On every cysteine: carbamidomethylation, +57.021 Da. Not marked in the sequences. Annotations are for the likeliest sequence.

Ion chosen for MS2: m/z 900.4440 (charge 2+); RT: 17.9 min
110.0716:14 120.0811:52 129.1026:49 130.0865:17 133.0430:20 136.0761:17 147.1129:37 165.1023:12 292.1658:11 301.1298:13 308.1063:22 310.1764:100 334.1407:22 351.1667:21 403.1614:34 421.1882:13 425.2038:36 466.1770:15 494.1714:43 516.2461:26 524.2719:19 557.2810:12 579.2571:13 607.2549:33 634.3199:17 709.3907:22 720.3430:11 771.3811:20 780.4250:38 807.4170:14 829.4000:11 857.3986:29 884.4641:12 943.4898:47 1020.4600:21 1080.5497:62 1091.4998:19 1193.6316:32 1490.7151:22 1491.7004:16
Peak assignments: 147.1129 is y1, 310.1764 is y2, 425.2038 is y3, 524.2719 is y4, 709.3907 is y6, 780.4250 is y7, 943.4898 is y8, 1080.5497 is y9, 1193.6316 is y10, 807.4170 is y13 2+, 334.1407 is b3, 494.1714 is b4, 607.2549 is b5, 720.3430 is b6, 857.3986 is b7, 1020.4600 is b8, 1091.4998 is b9, 1490.7151 is b13, 129.1026 is y1-H2O, 130.0865 is y1-NH3, 292.1658 is y2-H2O, 466.1770 is a4, 579.2571 is a5, 829.4000 is a7, 301.1298 is HY internal, 308.1063 is FC internal, 421.1882 is FCI internal, 110.0716 is Imm-H, 120.0811 is Imm-F, 133.0430 is Imm-C(cam), 136.0761 is Imm-Y
Interpretation: ADFCIIHYAGKVDYK (very strong)
Calculated mass: 1798.8712 Da | Precursor mass error: +1.2 ppm | Matched intensity: 84% | Bonds covered: 12 of 14 | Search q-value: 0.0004

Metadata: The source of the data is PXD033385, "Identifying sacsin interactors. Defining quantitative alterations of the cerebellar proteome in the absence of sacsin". The study covers Homo sapiens and Mus musculus. Sample conditions: strain: SH-SY5Y; material: SH-SY5Y cells differentiated into neurons; genotype: wild type; treatment: anti-sacsin immunoprecipitation; extract: sacsin immunoprecipitation eluate; method: Q Exactive HF. Protein cleavage by trypsin. Fragmented using HCD.